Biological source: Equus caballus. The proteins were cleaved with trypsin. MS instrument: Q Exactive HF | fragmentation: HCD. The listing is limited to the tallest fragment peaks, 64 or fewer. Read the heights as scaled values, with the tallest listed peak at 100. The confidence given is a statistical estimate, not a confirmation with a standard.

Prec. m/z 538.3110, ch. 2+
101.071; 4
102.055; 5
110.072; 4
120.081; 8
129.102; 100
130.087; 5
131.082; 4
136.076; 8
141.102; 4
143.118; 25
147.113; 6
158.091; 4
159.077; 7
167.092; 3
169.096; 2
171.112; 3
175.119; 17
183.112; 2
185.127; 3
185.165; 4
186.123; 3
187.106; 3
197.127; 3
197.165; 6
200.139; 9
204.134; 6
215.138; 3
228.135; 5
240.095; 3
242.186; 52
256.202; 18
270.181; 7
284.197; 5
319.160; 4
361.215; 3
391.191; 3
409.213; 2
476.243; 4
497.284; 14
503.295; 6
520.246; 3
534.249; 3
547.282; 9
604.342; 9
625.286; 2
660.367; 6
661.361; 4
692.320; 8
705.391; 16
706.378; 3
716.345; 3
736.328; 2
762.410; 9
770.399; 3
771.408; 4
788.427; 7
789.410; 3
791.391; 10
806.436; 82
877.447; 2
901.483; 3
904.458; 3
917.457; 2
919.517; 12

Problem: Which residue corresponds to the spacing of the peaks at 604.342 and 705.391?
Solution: Spacing 101.049 -> threonine (T), residue mass 101.048.

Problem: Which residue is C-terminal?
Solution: R, that is, arginine.

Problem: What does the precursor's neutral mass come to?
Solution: 1074.607 Da; that is (m/z − 1.00728) times 2.

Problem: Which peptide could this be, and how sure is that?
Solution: [+57.0215]-VITTTGSAIR (90%)

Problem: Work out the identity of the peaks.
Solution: 175.119 is y1, 503.295 is y5, 604.342 is y6, 705.391 is y7, 806.436 is y8, 919.517 is y9, 270.181 is b2, 788.427 is b8, 158.091 is y1-NH3, 789.410 is y8-NH3, 770.399 is b8-H2O, 129.102 is a1, 242.186 is a2, 131.082 is internal-TG-CO, 159.077 is internal-TG, 185.127 is internal-AI, 197.127 is internal-IT-H2O, 215.138 is internal-IT

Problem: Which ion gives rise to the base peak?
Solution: Assignment for m/z 129.102: a1, i.e. the first residue (V), charge 1+, minus CO.

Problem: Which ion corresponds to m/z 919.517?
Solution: The signal at m/z 919.517 corresponds to y9, namely the last 9 residues (ITTTGSAIR), charge 1+.

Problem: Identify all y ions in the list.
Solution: y1, y5, y6, y7, y8 and y9.

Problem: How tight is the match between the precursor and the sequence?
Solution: The calculated m/z comes out at 538.3089, for an error of +3.8 ppm.